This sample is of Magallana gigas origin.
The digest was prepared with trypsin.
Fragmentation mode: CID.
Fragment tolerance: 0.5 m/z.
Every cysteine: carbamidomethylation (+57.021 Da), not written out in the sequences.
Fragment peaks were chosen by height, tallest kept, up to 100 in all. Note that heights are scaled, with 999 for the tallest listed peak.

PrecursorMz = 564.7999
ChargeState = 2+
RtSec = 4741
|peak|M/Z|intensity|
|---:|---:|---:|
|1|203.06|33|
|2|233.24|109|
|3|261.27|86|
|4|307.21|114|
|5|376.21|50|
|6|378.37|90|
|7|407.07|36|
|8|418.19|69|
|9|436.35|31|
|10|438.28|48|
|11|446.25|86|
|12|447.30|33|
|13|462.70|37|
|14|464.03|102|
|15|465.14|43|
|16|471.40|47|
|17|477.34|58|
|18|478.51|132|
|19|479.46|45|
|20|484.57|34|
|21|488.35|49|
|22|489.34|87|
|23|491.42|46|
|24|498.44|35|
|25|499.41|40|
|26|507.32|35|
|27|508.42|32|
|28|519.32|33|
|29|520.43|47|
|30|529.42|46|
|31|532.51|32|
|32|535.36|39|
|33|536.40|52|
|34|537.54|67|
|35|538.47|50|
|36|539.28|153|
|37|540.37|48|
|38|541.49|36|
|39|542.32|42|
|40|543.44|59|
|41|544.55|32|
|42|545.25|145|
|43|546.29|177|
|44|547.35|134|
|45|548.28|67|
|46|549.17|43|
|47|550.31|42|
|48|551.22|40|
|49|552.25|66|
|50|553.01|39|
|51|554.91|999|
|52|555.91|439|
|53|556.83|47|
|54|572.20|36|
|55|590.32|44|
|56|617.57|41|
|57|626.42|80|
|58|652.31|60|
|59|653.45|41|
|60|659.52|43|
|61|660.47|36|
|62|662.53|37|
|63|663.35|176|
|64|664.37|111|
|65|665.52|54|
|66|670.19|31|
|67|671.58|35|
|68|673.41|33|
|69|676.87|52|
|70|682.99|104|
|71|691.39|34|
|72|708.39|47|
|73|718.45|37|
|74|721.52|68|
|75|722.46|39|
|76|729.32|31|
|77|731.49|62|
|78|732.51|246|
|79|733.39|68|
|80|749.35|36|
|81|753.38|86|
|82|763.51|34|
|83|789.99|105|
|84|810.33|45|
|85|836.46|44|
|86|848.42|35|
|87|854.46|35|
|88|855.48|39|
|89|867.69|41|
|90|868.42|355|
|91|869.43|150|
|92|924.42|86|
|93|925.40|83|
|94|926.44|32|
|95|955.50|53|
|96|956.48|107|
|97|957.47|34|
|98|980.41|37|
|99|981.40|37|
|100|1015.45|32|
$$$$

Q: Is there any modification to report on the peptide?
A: Negative.

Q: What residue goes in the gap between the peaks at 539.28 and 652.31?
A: Gap of 113.03 observed, consistent with residue mass 113.08 for leucine or isoleucine (L/I).

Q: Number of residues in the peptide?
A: 9 residues.

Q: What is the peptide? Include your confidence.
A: LFDTITYQK
Match probability: 99%
Also possible: nothing close

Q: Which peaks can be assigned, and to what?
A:
438.28 y3
539.28 y4
652.31 y5
753.38 y6
868.42 y7
1015.45 y8
261.27 b2
376.21 b3
477.34 b4
590.32 b5
691.39 b6
854.46 b7
673.41 b6-18
836.46 b7-18
233.24 a2
663.35 a6
540.37 y4 M+1
869.43 y7 M+1

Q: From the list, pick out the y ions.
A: y3, y4, y5, y6, y7 and y8.

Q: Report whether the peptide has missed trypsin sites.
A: It has none.